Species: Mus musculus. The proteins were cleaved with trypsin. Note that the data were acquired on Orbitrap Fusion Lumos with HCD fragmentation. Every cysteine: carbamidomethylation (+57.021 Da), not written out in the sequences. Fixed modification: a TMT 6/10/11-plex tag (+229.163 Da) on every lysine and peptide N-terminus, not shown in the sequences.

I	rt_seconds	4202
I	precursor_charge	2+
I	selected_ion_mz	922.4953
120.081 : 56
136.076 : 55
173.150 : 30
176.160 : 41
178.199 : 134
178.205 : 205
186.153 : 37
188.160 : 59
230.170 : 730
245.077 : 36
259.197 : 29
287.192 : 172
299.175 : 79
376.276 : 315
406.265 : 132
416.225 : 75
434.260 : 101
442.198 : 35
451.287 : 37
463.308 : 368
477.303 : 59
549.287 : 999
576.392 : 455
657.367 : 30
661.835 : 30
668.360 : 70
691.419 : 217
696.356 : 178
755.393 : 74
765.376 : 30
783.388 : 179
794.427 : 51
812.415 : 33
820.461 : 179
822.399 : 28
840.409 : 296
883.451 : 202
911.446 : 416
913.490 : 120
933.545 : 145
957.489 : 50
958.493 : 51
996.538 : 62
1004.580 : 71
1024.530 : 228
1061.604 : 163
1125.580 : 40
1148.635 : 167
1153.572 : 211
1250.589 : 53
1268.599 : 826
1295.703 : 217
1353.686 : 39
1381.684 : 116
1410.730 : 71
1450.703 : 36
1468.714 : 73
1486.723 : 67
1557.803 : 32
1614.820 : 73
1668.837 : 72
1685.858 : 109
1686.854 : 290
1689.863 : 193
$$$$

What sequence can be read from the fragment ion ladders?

The precursor appears at m/z 922.4953 with charge 2+; its neutral mass is 1842.976 Da.

From the C-terminus, the y series, with water plus one proton (19.018) as its origin:
y1 376.276: +357.258 = K(+229.16)
y2 463.308: +87.032 = S
y3 576.392: +113.084 = L/I
y4 691.419: +115.027 = D
y5 820.461: +129.042 = E
y6 933.545: +113.084 = L/I
y7 1004.580: +71.035 = A
y8 1061.604: +57.024 = G
y9 1148.635: +87.031 = S
y10 1295.703: +147.068 = F
y11 1410.730: +115.027 = D
y12 1557.803: +147.073 = F
From the last y ion to the intact peptide (MH+): 286.18 = G with the terminal +229.16

The b ions, taken from the N-terminus, build up from a proton (1.007):
b1 287.192: +286.185 = G with the terminal +229.16
b2 434.260: +147.068 = F
b3 549.287: +115.027 = D
b4 696.356: +147.069 = F
b5 783.388: +87.032 = S
b6 840.409: +57.021 = G
b7 911.446: +71.037 = A
b8 1024.530: +113.084 = L/I
b9 1153.572: +129.042 = E
b10 1268.599: +115.027 = D
b11 1381.684: +113.085 = L/I
b12 1468.714: +87.030 = S
Interval from the last b ion to the full peptide (MH+ less H2O): 357.26 = K(+229.16)

The peptide matched here is GFDFSGALEDISK; its mass is calculated as 1842.977 Da. Note that the steps do not separate L from I.

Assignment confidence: near certain
Peak annotations: 549.287 -> b3; 1268.599 -> b10; 230.170 -> whole tag; 576.392 -> y3; 911.446 -> b7; 463.308 -> y2; 376.276 -> y1; 840.409 -> b6; 1024.530 -> b8; 691.419 -> y4; 1295.703 -> y10; 1153.572 -> b9; 883.451 -> a7; 820.461 -> y5; 783.388 -> b5; 696.356 -> b4; 287.192 -> b1; 1148.635 -> y9; 1061.604 -> y8; 933.545 -> y6; 406.265 -> a2; 913.490 -> p-18^2+; 1381.684 -> b11; 434.260 -> b2; 755.393 -> a5; 1468.714 -> b12; 1004.580 -> y7; 1410.730 -> y11; 668.360 -> a4; 996.538 -> a8; 120.081 -> imm. F; 1250.589 -> b10-18; 1125.580 -> a9; 1353.686 -> a11; 1450.703 -> b12-18; 245.077 -> int(ED); 812.415 -> a6; 1557.803 -> y12; 765.376 -> b5-18; 259.197 -> a1; 822.399 -> b6-18